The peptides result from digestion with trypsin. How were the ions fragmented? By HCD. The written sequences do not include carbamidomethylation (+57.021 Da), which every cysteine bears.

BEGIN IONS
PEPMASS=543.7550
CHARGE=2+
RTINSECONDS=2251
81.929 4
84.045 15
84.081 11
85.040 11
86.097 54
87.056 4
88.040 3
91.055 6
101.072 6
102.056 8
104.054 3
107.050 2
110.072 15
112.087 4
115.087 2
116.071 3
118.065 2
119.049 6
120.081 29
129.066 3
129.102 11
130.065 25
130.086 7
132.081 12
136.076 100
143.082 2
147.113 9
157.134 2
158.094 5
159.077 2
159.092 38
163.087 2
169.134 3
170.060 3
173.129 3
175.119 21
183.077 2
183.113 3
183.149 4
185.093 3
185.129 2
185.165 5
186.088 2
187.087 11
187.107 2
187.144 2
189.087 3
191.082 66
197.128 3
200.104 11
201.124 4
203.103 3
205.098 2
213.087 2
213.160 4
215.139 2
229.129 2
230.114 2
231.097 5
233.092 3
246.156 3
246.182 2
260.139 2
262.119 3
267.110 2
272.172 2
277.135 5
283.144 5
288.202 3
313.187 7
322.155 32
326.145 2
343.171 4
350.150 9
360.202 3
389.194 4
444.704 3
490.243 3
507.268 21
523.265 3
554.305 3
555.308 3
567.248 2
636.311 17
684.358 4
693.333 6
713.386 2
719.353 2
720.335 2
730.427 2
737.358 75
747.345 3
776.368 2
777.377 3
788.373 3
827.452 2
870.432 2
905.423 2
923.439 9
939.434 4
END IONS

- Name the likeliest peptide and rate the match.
  YWTEFNAR
Estimated confidence: high

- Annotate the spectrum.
  136.076 [immonium Y]; 737.358 [y6]; 159.092 [immonium W]; 322.155 [a2]; 120.081 [immonium F]; 507.268 [y4]; 175.119 [y1]; 636.311 [y5]; 84.045 [immonium E-H2O]; 923.439 [y7]; 350.150 [b2]; 102.056 [immonium E]; 158.094 [y1-NH3]; 231.097 [TE internal]; 343.171 [y3-NH3]; 87.056 [immonium N]; 112.087 [immonium R-NH3]; 360.202 [y3]; 246.156 [y2]; 490.243 [y4-NH3]; 203.103 [TE-CO internal]; 262.119 [FN internal]; 905.423 [y7-H2O]; 213.087 [TE-H2O internal]; 186.088 [NA internal]; 229.129 [y2-NH3]; 720.335 [y6-NH3]; 719.353 [y6-H2O]

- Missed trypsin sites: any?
  It has none.

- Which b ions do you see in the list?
  b2.

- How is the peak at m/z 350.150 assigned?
  You are looking at b2 at m/z 350.150, which corresponds to the first 2 residues (YW), charge 1+.

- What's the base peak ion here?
  m/z: 136.076 | Ion: immonium Y | Description: the immonium ion of tyrosine